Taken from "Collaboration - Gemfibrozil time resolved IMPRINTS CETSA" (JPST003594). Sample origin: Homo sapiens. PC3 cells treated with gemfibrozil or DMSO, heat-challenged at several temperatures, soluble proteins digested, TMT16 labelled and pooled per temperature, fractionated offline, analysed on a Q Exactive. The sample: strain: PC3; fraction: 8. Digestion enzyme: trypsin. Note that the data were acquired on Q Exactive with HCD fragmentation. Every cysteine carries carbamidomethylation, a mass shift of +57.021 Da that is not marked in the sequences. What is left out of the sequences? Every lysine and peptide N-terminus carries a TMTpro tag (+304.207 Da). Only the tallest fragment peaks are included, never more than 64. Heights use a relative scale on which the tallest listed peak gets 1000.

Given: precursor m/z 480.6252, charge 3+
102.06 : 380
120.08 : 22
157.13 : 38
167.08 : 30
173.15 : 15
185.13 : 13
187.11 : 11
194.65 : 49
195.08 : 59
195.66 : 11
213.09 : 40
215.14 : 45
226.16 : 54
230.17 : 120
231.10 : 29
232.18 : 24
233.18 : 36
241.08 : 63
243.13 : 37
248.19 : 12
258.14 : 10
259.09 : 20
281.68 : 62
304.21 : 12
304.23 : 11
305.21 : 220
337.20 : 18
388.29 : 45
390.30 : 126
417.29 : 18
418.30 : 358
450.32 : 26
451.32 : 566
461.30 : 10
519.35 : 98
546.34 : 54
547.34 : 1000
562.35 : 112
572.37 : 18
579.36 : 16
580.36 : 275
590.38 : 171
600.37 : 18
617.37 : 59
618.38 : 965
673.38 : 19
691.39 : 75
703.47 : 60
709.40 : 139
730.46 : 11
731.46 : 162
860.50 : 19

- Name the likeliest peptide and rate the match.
    LEALEEK | 95%

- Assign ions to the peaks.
  451.32 (y1 +K), 226.16 (y1 2+), 580.36 (y2 +E), 709.40 (y3 +E), 418.30 (b1 +L), 547.34 (b2 +E), 618.38 (b3 +A), 731.46 (b4 +L), 860.50 (b5 +E), 562.35 (y2-H2O), 281.68 (y2-H2O 2+), 691.39 (y3-H2O), 600.37 (b3-H2O), 390.30 (a1), 519.35 (a2), 590.38 (a3), 703.47 (a4), 157.13 (int AL-CO), 185.13 (int AL), 215.14 (int LE-CO), 231.10 (int EE-CO), 241.08 (int EE-H2O), 243.13 (int LE), 259.09 (int EE), 102.06 (imm. E), 305.21 (whole tag)

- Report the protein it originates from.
  Histidine--tRNA ligase, cytoplasmic (HARS1, P12081), residues 397 to 403; it is shared, with other genes numbering 1.